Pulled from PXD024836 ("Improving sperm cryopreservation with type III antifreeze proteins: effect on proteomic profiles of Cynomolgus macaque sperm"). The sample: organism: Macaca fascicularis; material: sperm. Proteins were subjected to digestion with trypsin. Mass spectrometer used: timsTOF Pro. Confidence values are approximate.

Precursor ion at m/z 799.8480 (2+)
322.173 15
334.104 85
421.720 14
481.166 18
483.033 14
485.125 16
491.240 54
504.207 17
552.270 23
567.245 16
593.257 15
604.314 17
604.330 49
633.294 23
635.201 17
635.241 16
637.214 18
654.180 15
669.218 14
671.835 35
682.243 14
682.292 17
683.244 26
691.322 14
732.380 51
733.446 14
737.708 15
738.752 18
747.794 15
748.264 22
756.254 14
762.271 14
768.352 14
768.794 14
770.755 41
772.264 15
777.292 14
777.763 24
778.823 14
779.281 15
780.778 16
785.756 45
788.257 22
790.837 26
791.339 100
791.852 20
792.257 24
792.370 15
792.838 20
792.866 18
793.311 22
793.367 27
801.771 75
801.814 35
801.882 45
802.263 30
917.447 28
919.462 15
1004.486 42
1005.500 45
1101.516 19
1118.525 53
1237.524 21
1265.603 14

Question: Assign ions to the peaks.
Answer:
334.104	b3+
421.720	y7-H2O++
481.166	b4+
491.240	y4+
604.330	y5+
633.294	y11++
682.243	b6+
682.292	y12-NH3++
732.380	y6+
790.837	precursor-H2O++
791.339	precursor-NH3++
917.447	y8+
1004.486	y9+
1101.516	y10-NH3+
1118.525	y10+
1265.603	y11+

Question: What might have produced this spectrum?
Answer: SMDFNSGQQIQSEK
Estimated confidence: 99%

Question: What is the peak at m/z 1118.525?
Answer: The ion observed at m/z 1118.525 is y10+. It represents the last 10 residues (NSGQQIQSEK), charge 1+.

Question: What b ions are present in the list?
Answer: b3, b4 and b6.

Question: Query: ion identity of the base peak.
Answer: m/z 791.339 is assigned as precursor-NH3++, that is, the whole peptide after loss of ammonia.

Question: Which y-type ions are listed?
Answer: y4, y5, y6, y8, y9, y10 and y11.